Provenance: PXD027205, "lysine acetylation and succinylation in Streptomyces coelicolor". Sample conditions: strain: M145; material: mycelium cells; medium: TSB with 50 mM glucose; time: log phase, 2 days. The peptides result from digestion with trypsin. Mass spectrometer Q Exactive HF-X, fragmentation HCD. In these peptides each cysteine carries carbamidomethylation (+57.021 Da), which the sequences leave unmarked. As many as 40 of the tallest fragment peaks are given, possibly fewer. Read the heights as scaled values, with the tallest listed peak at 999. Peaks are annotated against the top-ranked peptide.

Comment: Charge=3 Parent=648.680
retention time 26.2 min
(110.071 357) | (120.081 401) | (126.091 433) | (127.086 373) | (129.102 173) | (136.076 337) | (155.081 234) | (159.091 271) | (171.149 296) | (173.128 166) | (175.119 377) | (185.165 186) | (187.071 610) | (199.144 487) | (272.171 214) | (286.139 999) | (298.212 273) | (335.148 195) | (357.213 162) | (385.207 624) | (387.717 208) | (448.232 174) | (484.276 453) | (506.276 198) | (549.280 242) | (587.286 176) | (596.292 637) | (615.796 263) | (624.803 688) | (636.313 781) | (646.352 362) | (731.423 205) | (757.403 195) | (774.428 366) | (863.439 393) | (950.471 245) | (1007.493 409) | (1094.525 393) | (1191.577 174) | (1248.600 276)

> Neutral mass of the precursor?
The neutral mass is 1943.018 Da, from (m/z − 1.00728) × 3.

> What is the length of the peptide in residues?
19 residues.

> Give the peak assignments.
175.119 [y1 +R] | 335.148 [y2 +C] | 448.232 [y3 +L] | 549.280 [y4 +T] | 636.313 [y5 +S] | 863.439 [y7 +GK[+42.0106]] | 950.471 [y8 +S] | 1007.493 [y9 +G] | 1094.525 [y10 +S] | 1191.577 [y11 +P] | 596.292 [y11++] | 1248.600 [y12 +G] | 624.803 [y12++] | 187.071 [b2 +GE] | 286.139 [b3 +V] | 385.207 [b4 +V] | 484.276 [b5 +V] | 587.286 [y11-H2O++] | 615.796 [y12-H2O++] | 646.352 [b14-NH3++] | 357.213 [a4] | 127.086 [int. GP-CO] | 155.081 [int. GP] | 171.149 [int. VV-CO] | 199.144 [int. VV] | 298.212 [int. VVV] | 126.091 [Imm-K(ac)-NH3]

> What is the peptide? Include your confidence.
{"GEVVVVIGPSGSGK[+42.0106]STLCR": "99%"}

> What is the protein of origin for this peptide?
ABC-type polar-amino-acid transporter (gluA, O50495), residues 43 to 61.

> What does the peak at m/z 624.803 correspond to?
mz=624.803; ion=y12++; description=the last 12 residues (GPSGSGKSTLCR), charge 2+